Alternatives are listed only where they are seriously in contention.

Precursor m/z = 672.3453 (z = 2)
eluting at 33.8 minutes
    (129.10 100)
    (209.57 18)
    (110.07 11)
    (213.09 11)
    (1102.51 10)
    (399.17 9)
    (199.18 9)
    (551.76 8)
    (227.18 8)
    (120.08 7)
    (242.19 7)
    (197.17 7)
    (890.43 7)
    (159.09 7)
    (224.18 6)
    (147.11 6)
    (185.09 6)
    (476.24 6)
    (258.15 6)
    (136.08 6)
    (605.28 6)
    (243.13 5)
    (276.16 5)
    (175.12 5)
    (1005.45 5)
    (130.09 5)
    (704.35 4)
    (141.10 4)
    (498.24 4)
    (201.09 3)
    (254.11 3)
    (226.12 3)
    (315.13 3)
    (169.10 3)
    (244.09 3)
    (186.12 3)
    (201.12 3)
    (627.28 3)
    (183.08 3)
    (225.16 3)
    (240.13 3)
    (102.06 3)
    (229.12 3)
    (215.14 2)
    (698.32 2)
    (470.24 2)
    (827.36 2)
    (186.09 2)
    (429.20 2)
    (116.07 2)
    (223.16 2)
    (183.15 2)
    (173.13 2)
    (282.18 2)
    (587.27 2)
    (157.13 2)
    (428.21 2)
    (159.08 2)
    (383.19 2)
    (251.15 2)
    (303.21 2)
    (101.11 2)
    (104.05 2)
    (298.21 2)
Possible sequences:
1) KLPDWVEAEEK [99%]
PTMs: none; Precursor mass error: -0.6 ppm; Matched intensity: 57%; Bond coverage: 8 of 10; Measured neutral mass: 1342.676 Da; Stretches of unproven order: K1-L2, A8-E9
Fragment assignments:
    (129.10 100) <y1-18>
    (209.57 18) <unassigned>
    (110.07 11) <unassigned>
    (213.09 11) <unassigned>
    (1102.51 10) <y9>
    (399.17 9) <PDW internal>
    (199.18 9) <unassigned>
    (551.76 8) <y9^2+>
    (227.18 8) <unassigned>
    (120.08 7) <unassigned>
    (242.19 7) <b2>
    (197.17 7) <unassigned>
    (890.43 7) <y7>
    (159.09 7) <imm W>
    (224.18 6) <b2-18>
    (147.11 6) <y1>
    (185.09 6) <unassigned>
    (476.24 6) <y4>
    (258.15 6) <y2-18>
    (136.08 6) <unassigned>
    (605.28 6) <y5>
    (243.13 5) <unassigned>
    (276.16 5) <y2>
    (175.12 5) <unassigned>
    (1005.45 5) <y8>
    (130.09 5) <y1-17>
    (704.35 4) <y6>
    (141.10 4) <unassigned>
    (498.24 4) <PDWV internal>
    (201.09 3) <unassigned>
    (254.11 3) <unassigned>
    (226.12 3) <unassigned>
    (315.13 3) <unassigned>
    (169.10 3) <unassigned>
    (244.09 3) <unassigned>
    (186.12 3) <unassigned>
    (201.12 3) <unassigned>
    (627.28 3) <PDWVE internal>
    (183.08 3) <unassigned>
    (225.16 3) <b2-17>
    (240.13 3) <unassigned>
    (102.06 3) <imm E>
    (229.12 3) <unassigned>
    (215.14 2) <unassigned>
    (698.32 2) <PDWVEA internal>
    (470.24 2) <unassigned>
    (827.36 2) <unassigned>
    (186.09 2) <unassigned>
    (429.20 2) <VEAE internal>
    (116.07 2) <unassigned>
    (223.16 2) <unassigned>
    (183.15 2) <unassigned>
    (173.13 2) <unassigned>
    (282.18 2) <unassigned>
    (587.27 2) <y5-18>
    (157.13 2) <unassigned>
    (428.21 2) <unassigned>
    (159.08 2) <unassigned>
    (383.19 2) <unassigned>
    (251.15 2) <unassigned>
    (303.21 2) <unassigned>
    (101.11 2) <a1>
    (104.05 2) <unassigned>
    (298.21 2) <unassigned>

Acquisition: Sample origin: Macrostomum lignano. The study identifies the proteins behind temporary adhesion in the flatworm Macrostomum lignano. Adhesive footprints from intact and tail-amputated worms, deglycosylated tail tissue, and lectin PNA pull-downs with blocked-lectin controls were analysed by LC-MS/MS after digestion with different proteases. Sample conditions: strain: DV1. Protease used: trypsin. Tandem mass spectra were obtained on Q Exactive by means of HCD fragmentation.